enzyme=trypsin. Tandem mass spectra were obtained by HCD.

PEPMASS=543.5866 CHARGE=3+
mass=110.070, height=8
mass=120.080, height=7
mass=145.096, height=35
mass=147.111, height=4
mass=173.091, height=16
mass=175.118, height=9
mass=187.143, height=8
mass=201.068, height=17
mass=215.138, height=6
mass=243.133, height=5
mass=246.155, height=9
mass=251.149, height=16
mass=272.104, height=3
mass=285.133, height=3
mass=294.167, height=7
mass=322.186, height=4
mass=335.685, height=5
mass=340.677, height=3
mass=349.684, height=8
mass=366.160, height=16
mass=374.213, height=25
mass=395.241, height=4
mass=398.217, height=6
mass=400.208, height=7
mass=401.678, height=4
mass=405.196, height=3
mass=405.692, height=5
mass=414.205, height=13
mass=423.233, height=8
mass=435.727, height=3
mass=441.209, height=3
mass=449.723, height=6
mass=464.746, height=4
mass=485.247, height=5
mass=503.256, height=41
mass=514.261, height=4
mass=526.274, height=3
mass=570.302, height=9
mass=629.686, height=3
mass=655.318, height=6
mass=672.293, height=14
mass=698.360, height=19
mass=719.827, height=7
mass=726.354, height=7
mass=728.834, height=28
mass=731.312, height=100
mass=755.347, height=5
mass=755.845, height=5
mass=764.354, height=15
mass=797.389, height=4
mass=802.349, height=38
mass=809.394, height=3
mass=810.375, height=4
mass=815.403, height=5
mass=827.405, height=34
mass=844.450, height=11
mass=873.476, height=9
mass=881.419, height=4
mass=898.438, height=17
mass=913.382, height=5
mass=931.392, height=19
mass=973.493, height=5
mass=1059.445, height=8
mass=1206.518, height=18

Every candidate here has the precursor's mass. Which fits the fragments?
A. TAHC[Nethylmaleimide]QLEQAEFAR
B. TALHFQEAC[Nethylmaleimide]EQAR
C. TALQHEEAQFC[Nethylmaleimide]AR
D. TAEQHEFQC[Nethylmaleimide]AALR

B fits best. Matched b and y ions per candidate: 5 for A, 23 for B, 9 for C and 4 for D.

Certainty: 99%
Peak assignments: 110.070 (imm. H), 120.080 (imm. F), 145.096 (a2), 173.091 (b2), 175.118 (y1), 246.155 (y2), 251.149 (int. LH), 285.133 (int. HF), 322.186 (int. ALH), 340.677 (b6-H2O++), 349.684 (b6++), 366.160 (y5++), 374.213 (y3), 395.241 (a4), 398.217 (int. LHF), 401.678 (y6++), 405.196 (b7-H2O++), 405.692 (b7-NH3++), 414.205 (b7++), 423.233 (b4), 441.209 (b8-NH3++), 449.723 (b8++), 485.247 (y4-H2O), 503.256 (y4), 526.274 (int. LHFQ), 570.302 (b5), 672.293 (y10++), 698.360 (b6), 719.827 (y11-H2O++), 728.834 (y11++), 731.312 (y5), 755.347 (y12-H2O++), 755.845 (y12-NH3++), 764.354 (y12++), 802.349 (y6), 809.394 (b7-H2O), 810.375 (b7-NH3), 827.405 (b7), 881.419 (b8-NH3), 898.438 (b8), 913.382 (y7-H2O), 931.392 (y7), 1059.445 (y8), 1206.518 (y9)